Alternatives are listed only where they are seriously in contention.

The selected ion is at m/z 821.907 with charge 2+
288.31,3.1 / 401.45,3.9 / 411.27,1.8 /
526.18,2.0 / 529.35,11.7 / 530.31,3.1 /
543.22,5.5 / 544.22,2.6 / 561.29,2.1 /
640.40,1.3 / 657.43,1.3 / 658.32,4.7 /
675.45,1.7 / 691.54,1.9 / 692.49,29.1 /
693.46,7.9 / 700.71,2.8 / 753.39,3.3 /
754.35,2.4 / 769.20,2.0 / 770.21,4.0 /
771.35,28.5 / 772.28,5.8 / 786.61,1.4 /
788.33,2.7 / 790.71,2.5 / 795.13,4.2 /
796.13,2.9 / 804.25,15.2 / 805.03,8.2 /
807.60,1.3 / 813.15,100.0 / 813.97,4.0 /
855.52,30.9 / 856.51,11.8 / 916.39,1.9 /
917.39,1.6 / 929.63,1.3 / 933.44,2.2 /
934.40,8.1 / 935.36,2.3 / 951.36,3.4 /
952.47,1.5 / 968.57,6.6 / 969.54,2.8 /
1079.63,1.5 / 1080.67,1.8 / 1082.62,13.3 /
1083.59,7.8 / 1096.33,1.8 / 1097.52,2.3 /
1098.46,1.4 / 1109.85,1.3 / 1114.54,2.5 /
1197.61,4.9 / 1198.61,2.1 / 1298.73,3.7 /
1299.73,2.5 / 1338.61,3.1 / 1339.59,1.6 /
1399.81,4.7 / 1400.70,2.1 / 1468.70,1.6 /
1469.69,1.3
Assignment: QDTTDNLYYQLLR 0.99
Molecular formula: C72H111N19O25
Monoisotopic mass: 1641.7999 Da
Share of listed intensity explained: 81%
Bonds covered: 11 of 12
Protein: Glutamate receptor-interacting protein 1 (CGI_10026499, K1S0N3)
Neutral mass: 1641.799 Da
Order not shown by the fragments: Q1-D2
Matched peaks:
- y2, 288.31
- y3, 401.45
- y4, 529.35
- y5, 692.49
- y6, 855.52
- y7, 968.57
- y8, 1082.62
- y9, 1197.61
- y10, 1298.73
- y11, 1399.81
- b5, 561.29
- b7, 788.33
- b8, 951.36
- b9, 1114.54
- b12, 1468.70
- b5-H2O, 543.22
- b6-NH3, 658.32
- b7-NH3, 771.35
- b8-H2O, 933.44
- b8-NH3, 934.40
- b9-NH3, 1097.52
- b11-NH3, 1338.61
- p-H2O^2+, 813.15
- y4 isotope, 530.31
- y5 isotope, 693.46
- b7-NH3 isotope, 772.28
- y6 isotope, 856.51
- b8-NH3 isotope, 935.36
- b8 isotope, 952.47
- y7 isotope, 969.54
- y8 isotope, 1083.59
- b9-NH3 isotope, 1098.46
- y9 isotope, 1198.61
- y10 isotope, 1299.73
- b11-NH3 isotope, 1339.59
- y11 isotope, 1400.70
- b12 isotope, 1469.69

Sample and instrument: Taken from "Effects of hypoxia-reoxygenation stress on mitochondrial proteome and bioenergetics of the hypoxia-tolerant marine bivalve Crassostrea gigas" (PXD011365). Sample from Magallana gigas. Peptides were generated by digestion with trypsin. Fragments were measured at unit resolution, so match them within 0.5 m/z.